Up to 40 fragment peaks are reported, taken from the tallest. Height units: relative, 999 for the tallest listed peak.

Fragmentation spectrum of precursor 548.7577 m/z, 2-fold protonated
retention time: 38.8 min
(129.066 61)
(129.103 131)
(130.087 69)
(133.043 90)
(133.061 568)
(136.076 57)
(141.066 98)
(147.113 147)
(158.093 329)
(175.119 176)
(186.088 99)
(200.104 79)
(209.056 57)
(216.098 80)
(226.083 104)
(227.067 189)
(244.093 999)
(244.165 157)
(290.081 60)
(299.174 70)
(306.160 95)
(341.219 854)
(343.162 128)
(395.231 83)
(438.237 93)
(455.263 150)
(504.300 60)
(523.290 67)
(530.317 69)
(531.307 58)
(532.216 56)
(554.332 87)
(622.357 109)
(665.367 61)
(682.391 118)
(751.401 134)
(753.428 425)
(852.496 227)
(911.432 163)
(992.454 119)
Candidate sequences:
1) NAC[Carbamidomethyl]EVQTFK, 0.99
Mods: carbamidomethylation on C3
Calculated monoisotopic mass: 1095.5019 Da
Cleavages seen: 6 of 8
Protein's organism: Bombyx mori
Stretches of unproven order: N1-A2, T7-F8
Assignments: 129.10 y1-18, 130.09 y1-17, 133.04 imm(C(cam)), 147.11 y1, 158.09 a2, 186.09 b2, 395.23 y3, 523.29 y4, 622.36 y5, 751.40 y6, 911.43 y7
Apparently also in the isolation window: DQVAQVNPPK, 2+, precursor 548.29. Ions: 244.09 b2, 244.17 y2, 341.22 y3, 343.16 b3, 455.26 y4, 554.33 y5, 682.39 y6, 753.43 y7, 852.50 y8

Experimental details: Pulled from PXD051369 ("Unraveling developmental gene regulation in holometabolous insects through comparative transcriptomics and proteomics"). Sample: Bombyx mori. Recorded for this sample: material: whole animal; time: pupa, day 3 post-pupation; stage: pupa. Proteolysis: trypsin. Acquisition details: instrument Orbitrap Exploris 480, fragmentation HCD.